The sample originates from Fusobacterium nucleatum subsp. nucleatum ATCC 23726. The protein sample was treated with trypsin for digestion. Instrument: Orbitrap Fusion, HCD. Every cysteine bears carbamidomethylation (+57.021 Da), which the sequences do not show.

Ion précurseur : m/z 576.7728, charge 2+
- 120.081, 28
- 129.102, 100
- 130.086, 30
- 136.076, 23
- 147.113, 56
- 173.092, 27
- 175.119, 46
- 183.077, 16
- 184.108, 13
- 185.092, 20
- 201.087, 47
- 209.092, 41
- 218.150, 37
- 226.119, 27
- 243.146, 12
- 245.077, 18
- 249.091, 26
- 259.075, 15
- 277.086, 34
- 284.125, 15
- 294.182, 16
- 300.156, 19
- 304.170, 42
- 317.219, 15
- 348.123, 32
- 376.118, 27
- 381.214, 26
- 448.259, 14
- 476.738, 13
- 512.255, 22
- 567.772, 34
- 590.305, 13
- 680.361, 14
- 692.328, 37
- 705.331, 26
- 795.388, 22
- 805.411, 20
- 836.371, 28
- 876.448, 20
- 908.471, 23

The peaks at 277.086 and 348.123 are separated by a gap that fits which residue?
The spacing of 71.037 matches alanine (A), whose residue mass is 71.037.

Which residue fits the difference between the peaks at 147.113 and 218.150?
The observed gap, 71.037, agrees with the residue mass of alanine (A), 71.037.

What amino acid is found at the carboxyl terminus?
K (lysine).

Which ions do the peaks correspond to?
[(129.102, "y1-H2O+"), (147.113, "y1+"), (692.328, "y6+"), (218.150, "y2+"), (277.086, "b2+"), (348.123, "b3+"), (130.086, "y1-NH3+"), (376.118, "int. DEM"), (249.091, "a2+"), (876.448, "y8+"), (805.411, "y7+"), (300.156, "int. AID"), (259.075, "b2-H2O+"), (284.125, "b3-CH4SO+"), (317.219, "y3+"), (448.259, "y4+")]

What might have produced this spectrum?
M(ox)EAIDEMVAK - 0.90

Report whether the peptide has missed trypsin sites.
No.

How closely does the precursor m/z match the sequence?
With a calculated m/z of 576.7674, the error comes to +9.4 ppm.